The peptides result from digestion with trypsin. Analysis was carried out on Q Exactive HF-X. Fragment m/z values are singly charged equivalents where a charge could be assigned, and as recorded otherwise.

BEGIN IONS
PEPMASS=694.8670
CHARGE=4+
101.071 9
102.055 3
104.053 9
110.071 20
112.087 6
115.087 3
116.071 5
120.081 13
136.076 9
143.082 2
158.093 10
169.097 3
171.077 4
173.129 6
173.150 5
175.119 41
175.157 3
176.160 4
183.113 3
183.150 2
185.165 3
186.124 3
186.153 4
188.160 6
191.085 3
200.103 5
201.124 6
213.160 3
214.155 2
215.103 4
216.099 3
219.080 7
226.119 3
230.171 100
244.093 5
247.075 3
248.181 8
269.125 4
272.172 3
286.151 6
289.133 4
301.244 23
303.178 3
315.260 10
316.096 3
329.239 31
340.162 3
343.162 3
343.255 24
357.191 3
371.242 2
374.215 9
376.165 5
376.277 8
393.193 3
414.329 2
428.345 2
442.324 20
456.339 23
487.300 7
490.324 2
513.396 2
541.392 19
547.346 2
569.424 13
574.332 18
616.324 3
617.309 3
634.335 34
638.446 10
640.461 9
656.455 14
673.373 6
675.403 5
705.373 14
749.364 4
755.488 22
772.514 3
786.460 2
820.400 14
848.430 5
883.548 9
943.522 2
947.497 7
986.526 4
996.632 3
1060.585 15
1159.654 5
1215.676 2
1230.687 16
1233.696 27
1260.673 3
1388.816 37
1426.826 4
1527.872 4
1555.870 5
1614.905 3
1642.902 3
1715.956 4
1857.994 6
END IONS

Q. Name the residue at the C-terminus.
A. The residue is arginine (R).

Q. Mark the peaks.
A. 175.119 -> y1 +R, 303.178 -> y2 +Q, 374.215 -> y3 +A, 487.300 -> y4 +L, 574.332 -> y5 +S, 705.373 -> y6 +M, 820.400 -> y7 +D, 343.255 -> b1 +(+229.16)-L, 456.339 -> b2 +L, 569.424 -> b3 +I, 656.455 -> b4 +S, 1426.826 -> b11, 1555.870 -> b12 +E, 1642.902 -> b13 +S, 1857.994 -> b15 +TN, 158.093 -> y1-NH3, 286.151 -> y2-NH3, 357.191 -> y3-NH3, 638.446 -> b4-H2O, 315.260 -> a1, 428.345 -> a2, 1527.872 -> a12, 1614.905 -> a13, 101.071 -> Q immonium, 102.055 -> E immonium, 104.053 -> M immonium, 112.087 -> R-NH3 immonium, 230.171 -> intact tag

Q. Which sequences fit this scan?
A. (+229.16)-LLISLSQGNRDESTNVDMSLAQR
Match confidence: 0.99

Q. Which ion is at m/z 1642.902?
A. Ion: b13. m/z: 1642.902. Corresponds to the first 13 residues (LLISLSQGNRDES), charge 1+.